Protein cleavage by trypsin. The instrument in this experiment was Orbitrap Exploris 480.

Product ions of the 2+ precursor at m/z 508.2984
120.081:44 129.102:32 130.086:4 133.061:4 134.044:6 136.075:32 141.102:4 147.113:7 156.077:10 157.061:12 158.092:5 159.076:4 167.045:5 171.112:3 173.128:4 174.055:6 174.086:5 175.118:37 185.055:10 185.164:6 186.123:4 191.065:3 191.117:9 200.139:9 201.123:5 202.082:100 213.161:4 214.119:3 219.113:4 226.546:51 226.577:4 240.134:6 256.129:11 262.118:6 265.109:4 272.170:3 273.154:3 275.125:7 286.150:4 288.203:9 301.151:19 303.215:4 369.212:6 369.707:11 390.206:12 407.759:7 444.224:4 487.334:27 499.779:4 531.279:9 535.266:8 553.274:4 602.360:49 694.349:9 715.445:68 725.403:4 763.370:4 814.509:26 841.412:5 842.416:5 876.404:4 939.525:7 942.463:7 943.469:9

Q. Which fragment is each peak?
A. y(1) at 175.118, y(2) at 303.215, y(4) at 487.334, y(5) at 602.360, y(6) at 715.445, y(7) at 814.509, y(7)++ at 407.759, b(2) at 202.082, b(3) at 301.151, y(1)-NH3 at 158.092, b(2)-NH3 at 185.055, a(2) at 174.086, a(3) at 273.154, precursor-NH3++ at 499.779, int(VL-CO) at 185.164, int(NV-CO) at 186.123, int(VL) at 213.161, int(NV) at 214.119

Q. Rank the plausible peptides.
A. SNVLDAIKR
Certainty: 99%

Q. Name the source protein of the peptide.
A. DAK2 domain-containing protein (CBS1_08250, A0ABX5QTW3), residues 65 to 73.

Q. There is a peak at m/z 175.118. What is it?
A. That peak, m/z 175.118, is y(1): the last residue (R), charge 1+.

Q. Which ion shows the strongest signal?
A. m/z 202.082: b(2), the first 2 residues (SN), charge 1+.

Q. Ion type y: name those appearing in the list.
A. y1, y2, y4, y5, y6 and y7.